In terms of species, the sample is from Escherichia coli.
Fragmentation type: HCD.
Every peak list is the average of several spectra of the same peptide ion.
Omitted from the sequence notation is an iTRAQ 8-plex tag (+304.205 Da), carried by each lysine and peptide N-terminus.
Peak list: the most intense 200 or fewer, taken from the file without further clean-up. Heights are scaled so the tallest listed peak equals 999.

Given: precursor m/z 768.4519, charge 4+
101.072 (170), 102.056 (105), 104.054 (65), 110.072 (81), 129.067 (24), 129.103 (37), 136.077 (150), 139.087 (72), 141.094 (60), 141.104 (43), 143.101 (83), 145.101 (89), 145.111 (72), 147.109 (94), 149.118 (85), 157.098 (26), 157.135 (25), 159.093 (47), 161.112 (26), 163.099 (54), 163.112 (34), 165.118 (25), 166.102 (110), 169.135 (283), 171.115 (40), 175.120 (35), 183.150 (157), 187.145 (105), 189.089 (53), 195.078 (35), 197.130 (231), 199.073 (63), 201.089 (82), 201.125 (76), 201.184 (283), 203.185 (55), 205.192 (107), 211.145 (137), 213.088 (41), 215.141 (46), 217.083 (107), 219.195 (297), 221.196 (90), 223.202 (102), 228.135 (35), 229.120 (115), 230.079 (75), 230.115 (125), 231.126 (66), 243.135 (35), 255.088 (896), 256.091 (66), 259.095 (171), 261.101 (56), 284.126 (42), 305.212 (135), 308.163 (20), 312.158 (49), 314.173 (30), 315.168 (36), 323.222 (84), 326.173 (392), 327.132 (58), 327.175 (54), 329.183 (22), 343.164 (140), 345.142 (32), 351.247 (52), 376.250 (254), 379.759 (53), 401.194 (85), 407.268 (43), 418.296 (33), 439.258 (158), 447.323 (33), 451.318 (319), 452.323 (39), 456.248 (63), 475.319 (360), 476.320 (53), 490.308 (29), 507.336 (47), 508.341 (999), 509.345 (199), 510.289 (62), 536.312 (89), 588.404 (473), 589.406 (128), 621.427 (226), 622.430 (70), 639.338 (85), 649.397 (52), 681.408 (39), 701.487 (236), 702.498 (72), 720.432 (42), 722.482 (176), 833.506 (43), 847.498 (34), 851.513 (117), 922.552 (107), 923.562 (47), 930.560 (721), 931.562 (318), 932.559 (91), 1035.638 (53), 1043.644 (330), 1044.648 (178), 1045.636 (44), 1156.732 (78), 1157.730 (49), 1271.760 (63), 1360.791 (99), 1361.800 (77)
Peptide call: AVLLGGDILDTQPLPVELAETLGK - 0.99
PTMs: only the fixed ones
Matched intensity: 57%
Bond coverage: 16 of 23
Order taken from the database: G5-D7, T11-L14, P15-E17
Assignments: 101.072 (imm Q), 102.056 (imm E), 228.135 (int. LGG), 230.079 (int. GGD), 305.212 (cleaved tag), 308.163 (int. PVE-H2O), 314.173 (int. ELA), 326.173 (int. PVE), 327.132 (int. DTQ-H2O), 327.175 (int. PVE isotope), 343.164 (int. LGGD), 345.142 (int. DTQ), 376.250 (b1), 407.268 (int. PLPV), 439.258 (int. LPVE), 447.323 (a2), 451.318 (y1), 452.323 (y1 isotope), 475.319 (b2), 476.320 (b2 isotope), 508.341 (y2), 509.345 (y2 isotope), 510.289 (int. PVELA), 536.312 (int. PLPVE), 588.404 (b3), 589.406 (b3 isotope), 621.427 (y3), 622.430 (y3 isotope), 639.338 (int. PVELAE), 649.397 (int. PLPVEL), 701.487 (b4), 702.498 (b4 isotope), 722.482 (y4), 833.506 (y5-H2O), 851.513 (y5), 922.552 (y6), 923.562 (y6 isotope), 930.560 (b7), 931.562 (b7 isotope), 932.559 (b7 2nd isotope), 1035.638 (y7), 1043.644 (b8), 1044.648 (b8 isotope), 1045.636 (b8 2nd isotope), 1156.732 (b9), 1157.730 (b9 isotope), 1271.760 (b10), 1360.791 (y10), 1361.800 (y10 isotope)